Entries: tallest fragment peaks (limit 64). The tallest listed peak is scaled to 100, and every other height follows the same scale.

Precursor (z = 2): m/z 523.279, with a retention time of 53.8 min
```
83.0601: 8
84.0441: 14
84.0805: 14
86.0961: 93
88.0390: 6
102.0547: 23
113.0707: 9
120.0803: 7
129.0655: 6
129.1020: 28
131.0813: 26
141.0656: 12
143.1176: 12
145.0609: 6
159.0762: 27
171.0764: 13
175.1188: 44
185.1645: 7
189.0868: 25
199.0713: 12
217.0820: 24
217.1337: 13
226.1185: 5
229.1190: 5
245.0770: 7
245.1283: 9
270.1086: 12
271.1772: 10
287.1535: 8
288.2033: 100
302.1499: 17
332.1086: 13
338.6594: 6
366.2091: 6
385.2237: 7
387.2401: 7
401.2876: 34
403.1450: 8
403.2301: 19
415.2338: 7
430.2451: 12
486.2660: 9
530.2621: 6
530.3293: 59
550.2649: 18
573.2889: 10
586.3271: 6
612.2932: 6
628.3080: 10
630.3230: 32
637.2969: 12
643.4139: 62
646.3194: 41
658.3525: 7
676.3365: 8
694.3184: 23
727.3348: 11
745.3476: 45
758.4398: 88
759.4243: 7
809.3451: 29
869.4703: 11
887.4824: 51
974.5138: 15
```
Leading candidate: ASEDLEIIR
Confidence: almost certain
Alternative assignments: none close
Intensity explained: 61% | Bonds covered: 8 of 8 | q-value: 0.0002 | Measured neutral mass: 1044.543 Da
Annotation:
| m/z | ion |
|---|---|
| 175.1188 | y1 |
| 288.2033 | y2 |
| 401.2876 | y3 |
| 530.3293 | y4 |
| 643.4139 | y5 |
| 758.4398 | y6 |
| 887.4824 | y7 |
| 974.5138 | y8 |
| 159.0762 | b2 |
| 403.1450 | b4 |
| 271.1772 | y2-NH3 |
| 869.4703 | y7-H2O |
| 141.0656 | b2-H2O |
| 270.1086 | b3-H2O |
| 131.0813 | a2 |
| 189.0868 | internal SE-CO |
| 199.0713 | internal SE-H2O |
| 217.0820 | internal SE |
| 229.1190 | internal DL |
| 245.0770 | internal ED |
| 332.1086 | internal SED |
| 84.0441 | Imm-E-H2O |
| 86.0961 | Imm-L/I |
| 88.0390 | Imm-D |
| 102.0547 | Imm-E |

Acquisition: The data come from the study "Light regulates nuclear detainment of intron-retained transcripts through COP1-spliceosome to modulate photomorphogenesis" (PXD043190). The material is from Arabidopsis thaliana. Recorded for this sample: genotype: DCS3 overexpression (HA tag); treatment: immunoprecipitation bait DCS3 (HA tag). For digestion, trypsin was used. Peptides were fragmented with HCD and the spectra were recorded on Orbitrap Fusion.